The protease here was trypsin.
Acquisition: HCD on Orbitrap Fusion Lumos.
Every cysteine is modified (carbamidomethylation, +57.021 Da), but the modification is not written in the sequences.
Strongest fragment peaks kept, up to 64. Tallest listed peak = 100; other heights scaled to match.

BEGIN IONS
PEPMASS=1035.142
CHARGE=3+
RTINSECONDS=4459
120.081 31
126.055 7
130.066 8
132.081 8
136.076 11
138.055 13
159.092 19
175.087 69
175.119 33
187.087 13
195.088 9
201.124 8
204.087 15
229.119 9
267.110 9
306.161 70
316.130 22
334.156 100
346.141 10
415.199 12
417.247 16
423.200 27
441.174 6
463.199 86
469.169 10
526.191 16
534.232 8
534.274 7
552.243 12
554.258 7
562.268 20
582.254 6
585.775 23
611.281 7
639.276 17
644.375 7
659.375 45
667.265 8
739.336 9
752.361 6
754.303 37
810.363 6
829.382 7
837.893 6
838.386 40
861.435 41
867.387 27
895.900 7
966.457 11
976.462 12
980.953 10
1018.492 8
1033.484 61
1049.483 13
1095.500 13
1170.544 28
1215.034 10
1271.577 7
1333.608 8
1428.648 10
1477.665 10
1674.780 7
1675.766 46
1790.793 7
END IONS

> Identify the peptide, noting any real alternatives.
1. FWEVISDEHGIDPTGSYHGDSDLQ[+0.9840]LER, 0.98

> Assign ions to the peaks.
334.156,b2+
463.199,b3+
306.161,a2+
1033.484,y9+
1675.766,y15+
659.375,y5+
861.435,y7+
838.386,y15++
175.119,y1+
120.081,imm(F)
1170.544,y10+
423.200,int. HGID
585.775,y10++
316.130,int. WE
562.268,b4+
159.092,imm(W)
417.247,y3+
1049.483,y19++
415.199,int. WEV
976.462,y8+
136.076,imm(Y)
1215.034,y22++
980.953,y18++
1428.648,b12+
1477.665,y13+
469.169,int. SDEH
267.110,int. EH
229.119,int. EV
195.088,int. HG
739.336,y13++
1333.608,y11+
201.124,int. IS
1271.577,y23++
534.274,a4+
1790.793,y16+
895.900,y16++
829.382,y15-H2O++